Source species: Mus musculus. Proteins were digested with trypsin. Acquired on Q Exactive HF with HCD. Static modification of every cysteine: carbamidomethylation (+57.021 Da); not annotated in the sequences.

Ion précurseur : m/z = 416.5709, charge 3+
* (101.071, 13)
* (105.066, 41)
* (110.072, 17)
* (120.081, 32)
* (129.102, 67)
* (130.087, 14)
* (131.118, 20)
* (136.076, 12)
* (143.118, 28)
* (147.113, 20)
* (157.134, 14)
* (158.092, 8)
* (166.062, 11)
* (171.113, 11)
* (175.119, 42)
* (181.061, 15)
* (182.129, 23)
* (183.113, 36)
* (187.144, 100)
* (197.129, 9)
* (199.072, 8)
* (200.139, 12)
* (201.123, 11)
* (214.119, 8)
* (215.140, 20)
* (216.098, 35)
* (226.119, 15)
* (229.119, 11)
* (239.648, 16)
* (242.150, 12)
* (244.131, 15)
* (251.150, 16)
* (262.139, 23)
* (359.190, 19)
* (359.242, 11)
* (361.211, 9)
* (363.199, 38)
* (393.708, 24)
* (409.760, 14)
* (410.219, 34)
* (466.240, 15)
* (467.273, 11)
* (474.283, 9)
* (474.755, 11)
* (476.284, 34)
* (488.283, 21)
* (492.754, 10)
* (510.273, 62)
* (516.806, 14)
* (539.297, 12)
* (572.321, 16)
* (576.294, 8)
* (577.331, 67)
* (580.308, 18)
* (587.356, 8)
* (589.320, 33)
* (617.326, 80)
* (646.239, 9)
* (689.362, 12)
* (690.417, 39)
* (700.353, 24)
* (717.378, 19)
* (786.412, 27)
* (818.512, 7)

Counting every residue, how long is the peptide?
11 residues in total.

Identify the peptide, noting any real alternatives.
SQVDKLTLTSR (very strong)

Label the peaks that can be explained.
mz,ion
175.119,y1
363.199,y3
476.284,y4
577.331,y5
690.417,y6
818.512,y7
409.760,y7^2
467.273,y8^2
516.806,y9^2
216.098,b2
158.092,y1-17
572.321,y10-17^2
199.072,b2-17
101.071,imm Q

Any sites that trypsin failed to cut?
Missed cleavage count: 1; located after K5.

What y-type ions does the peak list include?
y1, y3, y4, y5, y6, y7, y8 and y9.

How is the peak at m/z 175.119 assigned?
Ion: y1. m/z: 175.119. Corresponds to the last residue (R), charge 1+.

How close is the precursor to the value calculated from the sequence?
Referenced to the computed m/z of 416.5700, the error is +2.2 ppm.